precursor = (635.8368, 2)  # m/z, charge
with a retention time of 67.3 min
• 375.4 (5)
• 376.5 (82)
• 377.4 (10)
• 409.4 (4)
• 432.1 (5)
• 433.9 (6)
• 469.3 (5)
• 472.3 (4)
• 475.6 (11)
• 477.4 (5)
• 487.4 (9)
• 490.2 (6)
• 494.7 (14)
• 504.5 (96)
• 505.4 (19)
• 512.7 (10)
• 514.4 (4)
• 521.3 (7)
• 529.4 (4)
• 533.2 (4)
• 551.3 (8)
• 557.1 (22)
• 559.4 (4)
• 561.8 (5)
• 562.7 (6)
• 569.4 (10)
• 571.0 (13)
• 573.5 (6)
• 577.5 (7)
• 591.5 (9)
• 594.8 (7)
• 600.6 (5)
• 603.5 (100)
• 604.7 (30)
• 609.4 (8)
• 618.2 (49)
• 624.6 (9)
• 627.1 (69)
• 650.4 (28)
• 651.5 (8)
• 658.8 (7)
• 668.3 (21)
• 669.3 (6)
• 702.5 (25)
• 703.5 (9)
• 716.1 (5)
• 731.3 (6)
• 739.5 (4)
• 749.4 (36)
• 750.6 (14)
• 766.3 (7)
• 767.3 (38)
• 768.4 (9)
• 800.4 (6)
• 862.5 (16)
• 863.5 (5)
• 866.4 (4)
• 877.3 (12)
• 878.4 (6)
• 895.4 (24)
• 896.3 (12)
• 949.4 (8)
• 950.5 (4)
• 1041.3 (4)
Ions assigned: 376.5 [y1 +K[TMT6plex]], 504.5 [y2 +Q], 603.5 [y3 +V], 702.5 [y4 +V], 862.5 [y5 +C[Carbamidomethyl]], 949.4 [y6 +S], 557.1 [y7²⁺ +Y], 569.4 [b5], 668.3 [b6 +V], 767.3 [b7 +V], 895.4 [b8 +Q], 487.4 [y2-NH3], 650.4 [b6-H2O], 749.4 [b7-H2O], 877.3 [b8-H2O], 627.1 [prec-H2O²⁺], 377.4 [y1 13C], 505.4 [y2 13C], 651.5 [b6-H2O 13C], 669.3 [b6 13C], 703.5 [y4 13C], 750.6 [b7-H2O 13C], 768.4 [b7 13C], 863.5 [y5 13C], 896.3 [b8 13C], 950.5 [y6 13C]
Peptide candidates: {"GTYSC[Carbamidomethyl]VVQK[TMT6plex]": 0.99}
Formula: C52[13C]4H92N13[15N]O17S; Calculated monoisotopic mass: 1269.6590 Da; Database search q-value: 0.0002; Species: Mus musculus; Neutral mass: 1269.659 Da; Order not fixed by the main ion series: G1-T2

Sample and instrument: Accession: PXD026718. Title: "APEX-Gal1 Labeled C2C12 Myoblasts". Species sampled: Mus musculus. Recorded for this sample: strain: C2C12; material: myoblast cells; treatment: APEX-galectin-1 proximity labeling; extract: streptavidin enrichment of biotinylated proteins. Digestion enzyme: trypsin. Acquisition: CID on Orbitrap Fusion. Low-resolution MS/MS; allow 0.5 m/z on fragment masses.